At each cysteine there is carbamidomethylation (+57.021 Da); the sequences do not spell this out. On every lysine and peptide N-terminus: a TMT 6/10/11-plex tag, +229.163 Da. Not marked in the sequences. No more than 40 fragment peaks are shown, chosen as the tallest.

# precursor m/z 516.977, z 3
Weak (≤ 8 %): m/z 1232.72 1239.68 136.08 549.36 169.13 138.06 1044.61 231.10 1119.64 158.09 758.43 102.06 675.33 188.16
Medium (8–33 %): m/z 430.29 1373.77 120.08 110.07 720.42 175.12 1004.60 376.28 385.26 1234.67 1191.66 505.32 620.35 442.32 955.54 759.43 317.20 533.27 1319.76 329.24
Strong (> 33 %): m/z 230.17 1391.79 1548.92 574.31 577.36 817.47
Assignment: SLFPVRDEK
Certainty: 0.99
PTMs: only the fixed ones; Formula: C65[13C]8H119N15[15N]2O19; Monoisotopic mass: 1547.9077 Da; Bonds covered: 6 of 8; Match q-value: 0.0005; Measured neutral mass: 1547.909 Da
Interpreted peaks: [(230.17, "whole tag"), (1548.92, "p"), (577.36, "b3"), (430.29, "b2"), (120.08, "imm(F)"), (376.28, "y1"), (505.32, "y2"), (620.35, "y3"), (955.54, "y6-NH3"), (759.43, "y4-NH3"), (317.20, "b1"), (1232.72, "y8"), (549.36, "a3"), (1044.61, "b7"), (1119.64, "y7"), (102.06, "imm(E)")]

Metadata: Sample organism: Homo sapiens. Sample details: strain: iPSC line with NKX2-1 GFP and SFTPC tdTomato reporters; material: iPSC-derived alveolar epithelial type 2 cells; genotype: doxycycline-inducible KRAS G12D in AAVS1; extract: whole proteome; tmt mix: doxycycline vs vehicle. Protein cleavage by trypsin. The experiment used Q Exactive HF-X as its mass spectrometer. These are deconvoluted peaks, so an ion of higher charge, the precursor included, can appear at its 1+ m/z.